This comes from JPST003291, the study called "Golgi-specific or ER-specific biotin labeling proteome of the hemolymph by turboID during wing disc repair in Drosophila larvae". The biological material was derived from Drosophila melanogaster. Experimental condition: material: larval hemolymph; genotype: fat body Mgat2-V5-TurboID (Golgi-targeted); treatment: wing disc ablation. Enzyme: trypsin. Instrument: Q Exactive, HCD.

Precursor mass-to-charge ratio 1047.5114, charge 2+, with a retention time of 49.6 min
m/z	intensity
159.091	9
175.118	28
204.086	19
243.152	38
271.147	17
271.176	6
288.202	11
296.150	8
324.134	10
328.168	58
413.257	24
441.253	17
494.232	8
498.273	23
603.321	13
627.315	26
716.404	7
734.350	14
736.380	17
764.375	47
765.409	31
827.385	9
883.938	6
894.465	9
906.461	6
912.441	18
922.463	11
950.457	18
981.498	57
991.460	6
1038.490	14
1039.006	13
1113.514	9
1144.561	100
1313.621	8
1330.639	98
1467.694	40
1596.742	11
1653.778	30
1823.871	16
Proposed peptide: (+26)-LMGLGEHWYSESNYILR - 85%
PTMs: an acetaldehyde adduct on the N-terminus | Intensity explained: 81% | Bond coverage: 11 of 16 | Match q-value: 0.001 | Source protein: Larval serum protein 1 alpha chain (Lsp1alpha, P11995) | Residues whose order the peaks leave open: L1-M2, E11-I15
Peak identities:
159.091	imm W
175.118	y_1
243.152	a_2
271.147	b_2
271.176	y_2-NH3
288.202	y_2
328.168	b_3
413.257	a_4
441.253	b_4
498.273	b_5
627.315	b_6
734.350	y_11 2+
736.380	a_7
764.375	b_7
827.385	y_13 2+
894.465	y_7
912.441	y_15 2+
922.463	a_8
950.457	b_8
981.498	y_8
1113.514	b_9
1144.561	y_9
1313.621	y_10-NH3
1330.639	y_10
1467.694	y_11
1596.742	y_12
1823.871	y_15